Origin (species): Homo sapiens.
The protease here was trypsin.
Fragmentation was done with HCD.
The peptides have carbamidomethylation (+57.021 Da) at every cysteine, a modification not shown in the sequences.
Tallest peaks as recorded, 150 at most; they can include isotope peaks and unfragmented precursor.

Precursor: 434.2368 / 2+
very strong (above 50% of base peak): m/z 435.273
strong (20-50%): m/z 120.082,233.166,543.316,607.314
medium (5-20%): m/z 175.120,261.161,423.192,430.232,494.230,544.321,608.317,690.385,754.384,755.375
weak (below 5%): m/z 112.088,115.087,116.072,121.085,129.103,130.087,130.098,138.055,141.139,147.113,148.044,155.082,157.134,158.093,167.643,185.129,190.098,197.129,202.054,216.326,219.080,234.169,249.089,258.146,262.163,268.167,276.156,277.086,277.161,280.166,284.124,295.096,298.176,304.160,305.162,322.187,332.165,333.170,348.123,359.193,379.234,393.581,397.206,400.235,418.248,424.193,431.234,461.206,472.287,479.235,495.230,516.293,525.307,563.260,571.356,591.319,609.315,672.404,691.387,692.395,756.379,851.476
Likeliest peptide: LFLAM(+15.99)EK, very strong, 99%
Mods: oxidation on M5
Elemental formula: C40H66N8O11S
Calculated monoisotopic mass: 866.4572 Da
Mass error: +2.2 ppm
From protein: Sphingosine kinase 1 (SPHK1, Q9NYA1)
Taxon: Homo sapiens
Order not shown by the fragments: none
Fragment ions:
imm(F) 120.082
imm(F) 13C 121.085
y1-H2O 129.103
y1-NH3 130.087
y1 147.113
internal-LA-CO 157.134
internal-LA 185.129
internal-AM(+15.99) 219.080
a2 233.166
a2 13C 234.169
internal-M(+15.99)E-CO 249.089
y2-H2O 258.146
b2 261.161
b2 13C 262.163
y2 276.156
internal-M(+15.99)E 277.086
y2 13C 277.161
y5^2 304.160
internal-LAM(+15.99) 332.165
internal-LAM(+15.99) 13C 333.170
internal-AM(+15.99)E 348.123
y3-CH4SO 359.193
y3 423.192
y3 13C 424.193
y4-CH4SO 430.232
y4-CH4SO 13C 431.234
internal-LAM(+15.99)E 461.206
internal-FLAM(+15.99) 479.235
y4 494.230
y4 13C 495.230
y5-CH4SO 543.316
y5-CH4SO 13C 544.321
y5 607.314
y5 13C 608.317
y5 13C2 609.315
y6-CH4SO 690.385
y6-CH4SO 13C 691.387
y6-CH4SO 13C2 692.395
y6 754.384